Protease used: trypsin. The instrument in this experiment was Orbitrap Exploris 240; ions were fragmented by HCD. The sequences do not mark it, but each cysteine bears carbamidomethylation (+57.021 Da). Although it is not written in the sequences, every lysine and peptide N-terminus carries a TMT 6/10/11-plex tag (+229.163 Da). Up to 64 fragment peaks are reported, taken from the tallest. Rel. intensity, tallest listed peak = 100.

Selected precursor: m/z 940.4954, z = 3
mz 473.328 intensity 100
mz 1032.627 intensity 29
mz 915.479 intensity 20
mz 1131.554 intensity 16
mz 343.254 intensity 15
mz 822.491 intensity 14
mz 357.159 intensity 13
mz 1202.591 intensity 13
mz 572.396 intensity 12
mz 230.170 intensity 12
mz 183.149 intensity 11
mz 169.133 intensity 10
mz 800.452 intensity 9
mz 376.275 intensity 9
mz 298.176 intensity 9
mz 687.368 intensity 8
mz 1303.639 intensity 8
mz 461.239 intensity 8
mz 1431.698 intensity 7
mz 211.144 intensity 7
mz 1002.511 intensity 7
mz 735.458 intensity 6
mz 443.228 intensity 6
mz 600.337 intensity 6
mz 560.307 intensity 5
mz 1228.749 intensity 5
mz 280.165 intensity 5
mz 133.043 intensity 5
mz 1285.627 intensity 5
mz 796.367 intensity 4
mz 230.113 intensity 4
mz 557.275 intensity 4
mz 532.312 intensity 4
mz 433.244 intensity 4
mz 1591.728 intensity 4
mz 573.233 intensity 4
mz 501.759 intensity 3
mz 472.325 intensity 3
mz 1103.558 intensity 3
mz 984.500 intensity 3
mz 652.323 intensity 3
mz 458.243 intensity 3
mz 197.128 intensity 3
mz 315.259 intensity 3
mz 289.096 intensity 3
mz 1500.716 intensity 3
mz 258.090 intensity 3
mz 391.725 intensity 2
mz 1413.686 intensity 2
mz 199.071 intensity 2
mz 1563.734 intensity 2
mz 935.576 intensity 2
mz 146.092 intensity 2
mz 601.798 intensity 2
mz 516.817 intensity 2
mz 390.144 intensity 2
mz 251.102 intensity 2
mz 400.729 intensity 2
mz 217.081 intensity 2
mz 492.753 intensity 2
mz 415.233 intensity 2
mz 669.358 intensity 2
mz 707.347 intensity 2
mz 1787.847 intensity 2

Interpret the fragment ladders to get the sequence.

The precursor is at m/z 940.4954, its charge is 3+, and its neutral mass is 2818.464 Da.

Take water plus a proton (19.018) as the start and read the y series from the C-terminus:
y1 376.275: +357.257 = K(+229.16)
y2 473.328: +97.053 = P
y3 572.396: +99.068 = V
y4 735.458: +163.062 = Y
y5 822.491: +87.033 = S
y6 935.576: +113.085 = L/I
y7 1032.627: +97.051 = P
y9 1228.749: +196.122 = possibly P + V (order not shown)
Last y ion to MH+: 1590.72 = a gap, not read here

The b series is read from the N-terminus and starts from a proton (1.007):
b1 343.254: +342.247 = L/I with the terminal +229.16
b3 600.337: +257.083 = possibly C(+57.02) + P, or E + Q (order not shown)
b4 687.368: +87.031 = S
b5 800.452: +113.084 = L/I
b6 915.479: +115.027 = D
b7 1002.511: +87.032 = S
b8 1131.554: +129.043 = E
b9 1202.591: +71.037 = A
b10 1303.639: +101.048 = T
b11 1431.698: +128.059 = Q
b12 1591.728: +160.030 = C(+57.02)
b14 1787.847: +196.119 = possibly P + V (order not shown)

So far the sequence reads L[257.083]SLDSEATQC[196.119]PLSYVPK, with masses in place of the unread parts. Read L as L or I.

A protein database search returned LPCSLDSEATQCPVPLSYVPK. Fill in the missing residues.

257.083: PC(cam), 257.083 by calculation
196.119: PV, 196.121 by calculation
Total: 2818.465 Da calculated, 2818.464 Da from the precursor.

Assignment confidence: 0.99
Fragment assignments:
376.275,y1
473.328,y2
572.396,y3
735.458,y4
822.491,y5
935.576,y6
1032.627,y7
516.817,y7^2
1228.749,y9
343.254,b1
600.337,b3
687.368,b4
800.452,b5
915.479,b6
1002.511,b7
1131.554,b8
1202.591,b9
1303.639,b10
1431.698,b11
1591.728,b12
1787.847,b14
669.358,b4-18
984.500,b7-18
1285.627,b10-18
1413.686,b11-18
315.259,a1
1103.558,a8
1563.734,a12
169.133,int(PV-28)
183.149,int(PL-28)
197.128,int(PV)
199.071,int(SE-18)
211.144,int(PL)
217.081,int(SE)
230.113,int(TQ)
251.102,int(SY)
258.090,int(PC)
280.165,int(PLS-18)
289.096,int(QC)
298.176,int(PLS)
357.159,int(CPV)
390.144,int(TQC)
461.239,int(PLSY)
560.307,int(PLSYV)
573.233,int(PCSLD)
133.043,imm. C(cam)
230.170,cleaved tag